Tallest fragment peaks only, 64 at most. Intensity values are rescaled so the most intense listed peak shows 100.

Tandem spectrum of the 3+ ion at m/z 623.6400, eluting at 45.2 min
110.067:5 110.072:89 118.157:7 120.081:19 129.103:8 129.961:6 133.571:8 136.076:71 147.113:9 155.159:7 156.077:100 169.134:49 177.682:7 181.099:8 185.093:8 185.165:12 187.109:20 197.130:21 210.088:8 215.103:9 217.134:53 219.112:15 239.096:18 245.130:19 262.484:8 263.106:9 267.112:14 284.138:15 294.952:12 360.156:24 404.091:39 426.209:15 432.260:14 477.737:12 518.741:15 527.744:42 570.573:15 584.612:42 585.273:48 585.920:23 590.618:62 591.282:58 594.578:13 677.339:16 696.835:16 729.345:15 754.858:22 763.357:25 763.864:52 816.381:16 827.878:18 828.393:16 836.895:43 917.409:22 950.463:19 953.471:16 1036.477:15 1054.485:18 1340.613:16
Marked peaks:
y1 +H	156.077
y2 +Q	284.138
y4 +AA	426.209
y7 +TAM	729.345
y8 +S	816.381
y9 +T	917.409
y10 +H	1054.485
y10^2	527.744
y15^2	763.357
y16^2 +F	836.895
y17^3 +P	590.618
b2 +VP	197.130
y2-NH3	267.112
y10-H2O	1036.477
y10-H2O^2	518.741
y14-H2O^2	696.835
y15-NH3^2	754.858
y16-H2O^2	827.878
y16-NH3^2	828.393
a2	169.134
internal PF-CO	217.134
internal PF	245.130
internal FD	263.106
internal PFD	360.156
immonium H	110.072
immonium F	120.081
Match: VPFDAATLHTSTAMAAQH
Reliability: 0.99
Calculated monoisotopic mass: 1867.8887 Da
Matched intensity: 55%
Cleavages seen: 10 of 17
Protein: Gelsolin (GSN, P06396)
Position in protein: 420-437
Taxon: Homo sapiens
Neutral mass: 1867.898 Da
Order not fixed by the main ion series: D4-L8, T12-M14

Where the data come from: The analysed material came from Homo sapiens. Fragmentation: HCD.